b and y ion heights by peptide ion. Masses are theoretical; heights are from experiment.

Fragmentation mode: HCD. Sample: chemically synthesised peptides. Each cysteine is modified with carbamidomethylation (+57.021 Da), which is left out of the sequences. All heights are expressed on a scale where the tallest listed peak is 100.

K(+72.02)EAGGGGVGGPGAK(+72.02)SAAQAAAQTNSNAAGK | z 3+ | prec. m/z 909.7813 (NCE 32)
147.113(16) [y1]
201.105(5) [b3 2+]
204.134(71) [y2]
275.171(39) [y3]
330.166(32) [b2]
331.167(10) [y7 2+]
346.208(22) [y4]
401.203(47) [b3]
445.720(5) [y9 2+]
458.225(8) [b4]
460.251(19) [y5]
470.230(7) [b11 2+]
481.239(1) [y10 2+]
498.741(5) [b12 2+]
515.246(15) [b5]
534.259(3) [b13 2+]
547.283(17) [y6]
552.276(4) [y12 2+]
572.267(15) [b6]
616.305(2) [y13 2+]
629.289(17) [b7]
634.318(25) [b14 2+]
661.326(36) [y7]
677.833(8) [b15 2+]
713.352(11) [b16 2+]
728.357(46) [b8]
730.858(2) [y16 2+]
748.871(2) [b17 2+]
762.374(79) [y8]
785.379(26) [b9]
830.916(2) [y17 2+]
842.400(45) [b10]
848.418(31) [b19 2+]
866.435(3) [y18 2+]
883.937(1) [b20 2+]
890.433(38) [y9]
943.472(11) [y20 2+]
961.470(67) [y10]
971.982(7) [y21 2+]
983.485(3) [b22 2+]
996.474(19) [b12]
1000.493(1) [y22 2+]
1032.507(100) [y11]
1067.512(45) [b13]
1103.544(36) [y12]
1107.049(2) [y25 2+]
1135.560(1) [y26 2+]
1199.589(2) [y28 2+]
1231.603(23) [y13]
1267.628(22) [b14]
1302.640(10) [y14]
1373.677(7) [y15]
1425.697(16) [b16]
1460.709(18) [y16]
1496.734(10) [b17]
1624.792(1) [b18]
1660.825(1) [y17]
1695.830(4) [b19]
1766.867(1) [b20]
1885.936(2) [y20]

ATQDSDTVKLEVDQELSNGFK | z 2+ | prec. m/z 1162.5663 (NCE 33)
147.113(39) [y1]
173.092(12) [b2]
294.181(26) [y2]
301.151(18) [b3]
351.203(58) [y3]
416.178(29) [b4]
465.246(48) [y4]
503.210(15) [b5]
552.278(100) [y5]
618.237(22) [b6]
665.362(49) [y6]
719.284(29) [b7]
753.894(30) [y13 2+]
794.404(49) [y7]
818.353(17) [b8]
922.463(50) [y8]
954.981(28) [y17 2+]
1037.490(57) [y9]
1059.532(42) [b10]
1076.524(15) [y19 2+]
1136.558(51) [y10]
1188.574(36) [b11]
1265.601(78) [y11]
1287.643(17) [b12]
1378.685(79) [y12]
1402.670(30) [b13]
1506.780(94) [y13]
1605.848(26) [y14]

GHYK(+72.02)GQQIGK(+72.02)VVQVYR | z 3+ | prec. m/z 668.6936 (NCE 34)
175.119(17) [y1]
195.088(12) [b2]
279.637(1) [b4 2+]
308.148(2) [b5 2+]
332.692(1) [y5 2+]
338.182(13) [y2]
358.151(11) [b3]
372.177(14) [b6 2+]
436.206(7) [b7 2+]
437.251(14) [y3]
492.749(1) [b8 2+]
558.267(20) [b4]
565.309(35) [y4]
615.289(13) [b5]
621.317(2) [b10 2+]
664.378(72) [y5]
743.347(25) [b6]
763.446(59) [y6]
871.406(38) [b7]
963.562(21) [y7]
984.490(13) [b8]
1020.584(100) [y8]
1041.511(13) [b9]
1133.668(13) [y9]
1241.627(8) [b10]
1261.726(1) [y10]
1340.696(2) [b11]

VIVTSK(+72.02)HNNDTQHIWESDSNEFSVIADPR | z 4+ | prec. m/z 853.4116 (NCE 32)
175.119(11) [y1]
213.160(13) [b2]
272.172(100) [y2]
286.164(2) [y5 2+]
312.228(2) [b3]
335.698(1) [y6 2+]
387.199(5) [y3]
413.276(1) [b4]
419.245(1) [b7 2+]
458.236(8) [y4]
571.320(23) [y5]
574.291(1) [y10 2+]
670.388(7) [y6]
700.424(1) [b6]
710.668(2) [y18 3+]
726.347(1) [b18 3+]
744.350(2) [y19 3+]
757.420(18) [y7]
773.884(4) [b13 2+]
820.707(2) [y21 3+]
830.426(4) [b14 2+]
836.386(8) [b21 3+]
837.483(1) [b7]
904.489(7) [y8]
914.419(1) [b23 3+]
923.466(3) [b15 2+]
971.113(1) [y24 3+]
987.987(4) [b16 2+]
1008.816(2) [b26 3+]
1031.503(1) [b17 2+]
1033.531(1) [y9]
1065.569(1) [b9]
1089.016(3) [b18 2+]
1116.022(1) [y19 2+]
1132.533(3) [b19 2+]
1147.574(1) [y10]
1180.596(2) [b10]
1189.554(5) [b20 2+]
1230.557(1) [y21 2+]
1254.075(7) [b21 2+]
1371.125(1) [b23 2+]
1546.761(1) [b13]
1570.234(1) [b27 2+]
1659.845(3) [b14]

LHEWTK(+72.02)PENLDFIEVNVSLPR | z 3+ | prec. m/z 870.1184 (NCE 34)
175.119(37) [y1]
251.150(20) [b2]
272.172(37) [y2]
380.193(27) [b3]
385.256(20) [y3]
472.288(32) [y4]
566.272(8) [b4]
571.356(15) [y5]
604.291(4) [b9 2+]
660.833(7) [b10 2+]
667.320(9) [b5]
685.399(44) [y6]
718.346(5) [b11 2+]
784.468(53) [y7]
791.880(5) [b12 2+]
867.436(63) [b6]
913.510(100) [y8]
1026.594(44) [y9]
1093.531(8) [b8]
1173.663(31) [y10]
1207.574(10) [b9]
1288.690(36) [y11]
1320.658(5) [b10]
1401.774(5) [y12]
1435.685(15) [b11]
1582.754(7) [b12]

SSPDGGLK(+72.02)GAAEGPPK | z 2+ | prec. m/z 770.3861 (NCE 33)
147.113(13) [y1]
175.071(6) [b2]
244.166(16) [y2]
272.124(7) [b3]
341.218(39) [y3]
398.240(58) [y4]
463.751(3) [y9 2+]
520.293(3) [y10 2+]
527.282(14) [y5]
577.314(2) [y12 2+]
598.320(20) [y6]
669.357(14) [y7]
683.354(92) [y14 2+]
726.378(100) [y8]
726.870(5) [y15 2+]
926.494(72) [y9]
1039.578(13) [y10]
1096.600(19) [y11]
1153.621(46) [y12]
1268.648(28) [y13]
1365.701(14) [y14]